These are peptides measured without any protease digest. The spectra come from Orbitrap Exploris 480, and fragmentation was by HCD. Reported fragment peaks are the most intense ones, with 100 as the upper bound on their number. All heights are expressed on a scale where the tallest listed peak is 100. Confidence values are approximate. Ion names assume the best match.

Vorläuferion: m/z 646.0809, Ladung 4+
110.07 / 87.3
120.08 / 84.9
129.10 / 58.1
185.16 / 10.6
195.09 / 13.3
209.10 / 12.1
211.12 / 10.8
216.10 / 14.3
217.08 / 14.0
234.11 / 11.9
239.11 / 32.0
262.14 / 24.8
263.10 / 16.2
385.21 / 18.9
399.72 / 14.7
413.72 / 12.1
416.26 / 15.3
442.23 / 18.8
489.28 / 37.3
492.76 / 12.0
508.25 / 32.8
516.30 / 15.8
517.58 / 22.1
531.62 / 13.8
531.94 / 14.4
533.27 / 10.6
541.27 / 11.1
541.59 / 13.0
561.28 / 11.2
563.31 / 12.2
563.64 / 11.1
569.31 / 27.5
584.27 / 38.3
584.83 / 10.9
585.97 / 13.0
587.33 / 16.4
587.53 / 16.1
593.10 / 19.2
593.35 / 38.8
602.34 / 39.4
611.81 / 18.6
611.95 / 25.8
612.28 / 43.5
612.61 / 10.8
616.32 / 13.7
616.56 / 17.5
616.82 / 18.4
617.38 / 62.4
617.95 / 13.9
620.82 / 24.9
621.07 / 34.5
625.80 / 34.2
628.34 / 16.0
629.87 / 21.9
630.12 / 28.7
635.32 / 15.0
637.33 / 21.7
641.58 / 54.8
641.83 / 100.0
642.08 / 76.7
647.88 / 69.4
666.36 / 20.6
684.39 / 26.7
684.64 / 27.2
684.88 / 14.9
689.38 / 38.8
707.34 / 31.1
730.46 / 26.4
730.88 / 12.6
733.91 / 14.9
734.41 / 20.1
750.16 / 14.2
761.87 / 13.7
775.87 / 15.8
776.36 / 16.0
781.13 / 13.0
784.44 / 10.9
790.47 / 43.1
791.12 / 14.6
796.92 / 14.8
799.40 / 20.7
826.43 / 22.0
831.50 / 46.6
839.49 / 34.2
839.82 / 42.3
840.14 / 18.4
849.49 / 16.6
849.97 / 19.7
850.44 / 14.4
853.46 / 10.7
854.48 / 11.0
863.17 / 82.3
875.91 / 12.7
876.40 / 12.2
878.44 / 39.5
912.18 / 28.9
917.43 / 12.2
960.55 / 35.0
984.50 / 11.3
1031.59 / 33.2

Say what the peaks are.
110.07	H immonium
120.08	F immonium
195.09	internal HG
209.10	internal HA
211.12	b2-NH3
239.11	internal TH
413.72	b7++
416.26	y7++
442.23	b8++
489.28	y4
492.76	b9++
516.30	y9++
517.58	b13+++
533.27	y13+++
541.27	b14+++
561.28	b10++
584.27	b15+++
584.83	y10++
585.97	y15+++
602.34	b5
617.38	y5
617.95	b16+++
625.80	b11++
641.58	parent-H2O++++
641.83	parent-NH3++++
642.08	parent-NH3++++ 13C
666.36	y11++
689.38	b6
707.34	b12++
730.46	y6
730.88	y12++
775.87	b13++
799.40	y13++
826.43	b7
831.50	y7
875.91	b15++
878.44	y15++
917.43	b16-H2O++
960.55	y8
984.50	b9
1031.59	y9

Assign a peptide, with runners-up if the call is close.
ARLNFSHGTHEYHAETIKNVRT
Confidence: 99%

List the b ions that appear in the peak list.
b5, b6, b7, b8, b9, b10, b11, b12, b13, b14, b15 and b16.

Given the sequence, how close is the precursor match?
Computed m/z 646.0809, giving 0.0 ppm error.

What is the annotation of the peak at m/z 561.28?
The peak at m/z 561.28 is the ion b10++, which here means the first 10 residues (ARLNFSHGTH), charge 2+.

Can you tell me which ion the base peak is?
The peak at m/z 641.83 belongs to parent-NH3++++, i.e. the whole peptide after loss of ammonia.